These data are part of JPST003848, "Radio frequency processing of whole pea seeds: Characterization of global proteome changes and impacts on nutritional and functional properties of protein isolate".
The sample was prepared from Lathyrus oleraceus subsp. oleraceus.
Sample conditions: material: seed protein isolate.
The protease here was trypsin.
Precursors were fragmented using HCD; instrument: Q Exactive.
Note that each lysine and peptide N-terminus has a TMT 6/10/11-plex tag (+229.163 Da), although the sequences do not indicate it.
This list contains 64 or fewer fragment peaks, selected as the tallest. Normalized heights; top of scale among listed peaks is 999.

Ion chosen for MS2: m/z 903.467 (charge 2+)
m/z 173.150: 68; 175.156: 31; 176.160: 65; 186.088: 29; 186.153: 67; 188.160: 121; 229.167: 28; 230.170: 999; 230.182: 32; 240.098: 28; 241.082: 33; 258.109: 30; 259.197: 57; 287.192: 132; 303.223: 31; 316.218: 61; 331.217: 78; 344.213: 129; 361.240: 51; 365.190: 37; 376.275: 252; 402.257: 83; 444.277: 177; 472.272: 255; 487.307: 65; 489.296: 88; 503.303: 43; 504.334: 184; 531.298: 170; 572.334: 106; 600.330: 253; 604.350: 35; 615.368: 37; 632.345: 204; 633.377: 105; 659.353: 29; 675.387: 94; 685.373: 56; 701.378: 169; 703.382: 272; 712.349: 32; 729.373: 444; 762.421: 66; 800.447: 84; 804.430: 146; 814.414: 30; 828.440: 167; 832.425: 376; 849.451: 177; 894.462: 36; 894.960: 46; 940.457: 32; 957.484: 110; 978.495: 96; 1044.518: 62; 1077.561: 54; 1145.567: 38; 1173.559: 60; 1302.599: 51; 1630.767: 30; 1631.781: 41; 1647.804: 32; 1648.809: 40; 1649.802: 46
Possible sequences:
1) GGQQEVESEEQK | high
Chemical formula: C69[13C]8H126N18[15N]2O29 | Monoisotopic mass: 1804.9209 Da | Matched intensity: 71% | Cleavages seen: 11 of 11 | Protein match: Cupin type-1 domain-containing protein (KIW84_061704, A0A9D4W4Y0) | Location: 220-231 | Observed mass: 1804.919 Da | Order taken from the database: none
Fragment annotation: int(GQ) (186.09) | intact tag (230.17) | int(QE-H2O) (240.10) | int(QE) (258.11) | a1 (259.20) | b1 (287.19) | a2 (316.22) | b2 (344.21) | y1 (376.28) | a3 (444.28) | b3 (472.27) | y2-NH3 (487.31) | y2 (504.33) | a4 (572.33) | b4 (600.33) | y3-H2O (615.37) | y3 (633.38) | a5 (701.38) | b5-NH3 (712.35) | b5 (729.37) | y4 (762.42) | a6 (800.45) | b6 (828.44) | y5-NH3 (832.43) | y5 (849.45) | precursor-H2O++ (894.46) | precursor-NH3++ (894.96) | b7-NH3 (940.46) | b7 (957.48) | y6 (978.50) | b8 (1044.52) | y7 (1077.56) | a9 (1145.57) | b9 (1173.56) | b10 (1302.60)